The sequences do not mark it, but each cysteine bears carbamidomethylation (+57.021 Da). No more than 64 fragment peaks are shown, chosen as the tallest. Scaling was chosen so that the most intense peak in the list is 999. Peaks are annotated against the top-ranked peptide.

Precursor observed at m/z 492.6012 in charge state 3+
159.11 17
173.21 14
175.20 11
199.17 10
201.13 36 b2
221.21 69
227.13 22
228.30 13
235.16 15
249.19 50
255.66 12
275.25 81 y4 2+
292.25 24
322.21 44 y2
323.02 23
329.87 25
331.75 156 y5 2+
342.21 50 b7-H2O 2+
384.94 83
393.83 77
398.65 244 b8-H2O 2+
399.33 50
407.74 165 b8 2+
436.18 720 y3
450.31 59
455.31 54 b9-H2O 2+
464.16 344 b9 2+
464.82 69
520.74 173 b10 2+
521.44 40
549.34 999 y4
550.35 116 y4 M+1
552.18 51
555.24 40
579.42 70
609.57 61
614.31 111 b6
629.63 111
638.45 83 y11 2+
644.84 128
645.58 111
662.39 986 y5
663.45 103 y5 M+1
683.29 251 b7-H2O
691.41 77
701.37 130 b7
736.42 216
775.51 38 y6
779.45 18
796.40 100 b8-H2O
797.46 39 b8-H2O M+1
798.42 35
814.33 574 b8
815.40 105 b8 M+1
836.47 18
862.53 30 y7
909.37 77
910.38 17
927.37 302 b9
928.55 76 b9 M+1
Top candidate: ISGDLQSIILNM[Oxidation]R - 0.99
Mods: oxidation on M12
Calculated monoisotopic mass: 1474.7814 Da
Error: +0.3 ppm
Share of listed intensity explained: 78%
Order not shown by the fragments: I1-S2, G3-Q6, M12-R13

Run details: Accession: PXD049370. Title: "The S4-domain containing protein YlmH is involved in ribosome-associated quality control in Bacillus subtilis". The sample analysed here came from Bacillus subtilis subsp. subtilis str. 168. Conditions of this sample: strain: 168; material: cells; medium: LB; extract: anti-FLAG affinity pull-down, in-gel tryptic digest. The peptides result from digestion with trypsin. The measurements were made on Q Exactive Plus. Fragment masses are of low resolution, good to about 0.5 m/z.